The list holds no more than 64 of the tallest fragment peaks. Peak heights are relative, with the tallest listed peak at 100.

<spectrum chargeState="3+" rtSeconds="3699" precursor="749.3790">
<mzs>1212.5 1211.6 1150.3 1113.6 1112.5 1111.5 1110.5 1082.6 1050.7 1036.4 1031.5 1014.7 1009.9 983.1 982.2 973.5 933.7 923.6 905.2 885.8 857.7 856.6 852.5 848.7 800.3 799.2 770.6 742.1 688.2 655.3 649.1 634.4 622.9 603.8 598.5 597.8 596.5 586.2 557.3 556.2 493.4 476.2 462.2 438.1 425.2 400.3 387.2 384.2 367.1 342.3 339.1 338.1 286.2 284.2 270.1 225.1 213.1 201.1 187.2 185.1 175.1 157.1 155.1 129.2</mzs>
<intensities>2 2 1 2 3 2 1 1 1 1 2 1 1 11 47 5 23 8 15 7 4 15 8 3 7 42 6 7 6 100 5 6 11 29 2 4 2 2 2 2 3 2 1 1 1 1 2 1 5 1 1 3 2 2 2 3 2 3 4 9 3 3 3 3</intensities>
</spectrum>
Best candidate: LAVPGPDGGGGTGPWWAAGGRGPR
Estimated probability: 0.99
Mods: none
Chemical formula: C100H148N32O28
Calculated monoisotopic mass: 2245.1141 Da
Precursor mass error: +0.5 ppm
Matched intensity: 70%
Backbone bonds with an ion: 10 of 23
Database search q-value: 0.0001
Protein match: NAD(+) hydrolase SARM1 (SARM1, Q6SZW1)
Position in protein: 28-51
Observed mass: 2245.115 Da
Residues the ladder does not order: L1-A2, G10-T12, G13-P23
Annotated peaks:
175.1 → y1
634.4 → y12(2+)
742.1 → y15(2+)
770.6 → y16(2+)
799.2 → y17(2+)
856.6 → y18(2+)
905.2 → y19(2+)
603.8 → y19(3+)
933.7 → y20(2+)
622.9 → y20(3+)
982.2 → y21(2+)
655.3 → y21(3+)
1031.5 → y22(2+)
688.2 → y22(3+)
185.1 → b2
284.2 → b3

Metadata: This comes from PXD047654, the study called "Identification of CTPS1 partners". The sample analysed here came from Homo sapiens. Experimental condition: strain: HEK293T; material: cells; extract: GFP-Trap immunoprecipitate, on-bead tryptic digest. Peptides were produced with trypsin as the protease. How were the spectra acquired? On Orbitrap Fusion, using HCD. MS2 resolution: low (0.5 m/z tolerance).